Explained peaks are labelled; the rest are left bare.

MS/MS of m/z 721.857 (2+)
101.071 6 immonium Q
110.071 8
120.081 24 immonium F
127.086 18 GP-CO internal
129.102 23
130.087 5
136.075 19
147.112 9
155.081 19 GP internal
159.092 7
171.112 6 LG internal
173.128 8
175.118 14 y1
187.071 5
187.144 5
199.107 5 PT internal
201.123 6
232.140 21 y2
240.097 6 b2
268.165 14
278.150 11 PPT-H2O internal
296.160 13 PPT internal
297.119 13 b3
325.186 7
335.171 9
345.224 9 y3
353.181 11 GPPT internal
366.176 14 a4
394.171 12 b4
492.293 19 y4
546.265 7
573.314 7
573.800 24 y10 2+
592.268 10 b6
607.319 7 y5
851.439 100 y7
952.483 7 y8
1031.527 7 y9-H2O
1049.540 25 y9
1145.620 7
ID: (-17.03)-QQGPPTPFDFLGR 99%
PTMs: cyclisation to pyroglutamate on the N-terminus; Chemical formula: C67H95N17O19; Theoretical neutral mass: 1441.6990 Da; Intensity explained: 73%; Backbone bonds with an ion: 10 of 12; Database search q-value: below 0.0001; Protein: RelA-associated inhibitor (PPP1R13L, Q8WUF5); Taxon: Homo sapiens; Residues the ladder does not order: Q1-Q2, P7-F8

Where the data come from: Species listed for the study: Homo sapiens and Mus musculus. The protein sample was treated with trypsin for digestion. Measurements were performed with Q Exactive as the instrument.